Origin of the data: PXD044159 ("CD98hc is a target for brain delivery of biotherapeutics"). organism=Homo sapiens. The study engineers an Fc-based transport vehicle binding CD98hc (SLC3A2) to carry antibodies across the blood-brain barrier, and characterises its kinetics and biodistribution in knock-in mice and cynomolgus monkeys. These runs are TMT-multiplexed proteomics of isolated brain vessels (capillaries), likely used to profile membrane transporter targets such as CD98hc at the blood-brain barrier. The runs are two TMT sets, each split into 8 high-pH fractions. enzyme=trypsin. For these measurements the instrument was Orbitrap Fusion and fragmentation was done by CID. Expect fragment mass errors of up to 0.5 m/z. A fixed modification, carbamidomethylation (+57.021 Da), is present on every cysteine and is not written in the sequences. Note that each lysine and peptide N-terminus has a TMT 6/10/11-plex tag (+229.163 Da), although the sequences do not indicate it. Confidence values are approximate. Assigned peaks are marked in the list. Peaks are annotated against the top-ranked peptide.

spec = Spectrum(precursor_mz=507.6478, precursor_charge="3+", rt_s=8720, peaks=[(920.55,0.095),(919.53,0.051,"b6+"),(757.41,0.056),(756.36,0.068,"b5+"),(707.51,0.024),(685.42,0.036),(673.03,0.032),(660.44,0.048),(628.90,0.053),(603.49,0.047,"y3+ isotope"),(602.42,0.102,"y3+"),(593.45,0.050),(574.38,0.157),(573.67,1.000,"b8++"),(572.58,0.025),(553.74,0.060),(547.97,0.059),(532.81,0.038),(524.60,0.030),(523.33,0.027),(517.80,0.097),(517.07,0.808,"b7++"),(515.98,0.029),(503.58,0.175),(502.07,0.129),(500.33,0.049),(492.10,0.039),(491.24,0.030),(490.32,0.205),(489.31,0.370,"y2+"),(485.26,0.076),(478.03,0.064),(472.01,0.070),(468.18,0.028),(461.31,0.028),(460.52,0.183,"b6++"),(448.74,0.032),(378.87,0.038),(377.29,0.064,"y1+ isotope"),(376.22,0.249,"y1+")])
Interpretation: NPMALYILK, 98%
Modifications: only the fixed ones
Formula: C66[13C]8H123N13[15N]2O16S
Monoisotopic mass: 1519.9202 Da
Share of listed intensity explained: 61%
Bonds covered: 4 of 8
Protein: Hepatic and glial cell adhesion molecule (HEPACAM, Q14CZ8)
Location: 306-314
Protein's organism: Homo sapiens
Residues whose order the peaks leave open: N1-L5